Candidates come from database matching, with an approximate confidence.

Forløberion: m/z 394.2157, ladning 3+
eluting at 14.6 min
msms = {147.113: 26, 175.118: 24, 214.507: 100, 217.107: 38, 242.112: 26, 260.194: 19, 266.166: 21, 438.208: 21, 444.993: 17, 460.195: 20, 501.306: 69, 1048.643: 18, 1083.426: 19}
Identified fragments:
mz,ion
147.11,y1+
260.19,y2+
501.31,y5+
266.17,b2+
438.21,b4+
242.11,internal SGP
Proposed peptide: KHGDLESGPLK (99%)
PTMs: none | Molecular formula: C51H85N15O17 | Theoretical neutral mass: 1179.6248 Da | Explained intensity: 44% | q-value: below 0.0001 | Order not fixed by the main ion series: K1-H2, G3-D4, L5-E6, S7-P9

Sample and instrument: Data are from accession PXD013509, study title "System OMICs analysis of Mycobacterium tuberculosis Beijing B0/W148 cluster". Sample source (organism): Mycobacterium tuberculosis. Sample details: material: cells; medium: Middlebrook 7H9 with OADC; extract: whole-cell lysate, in-gel trypsin digest. The peptides result from digestion with trypsin. Run on Q Exactive.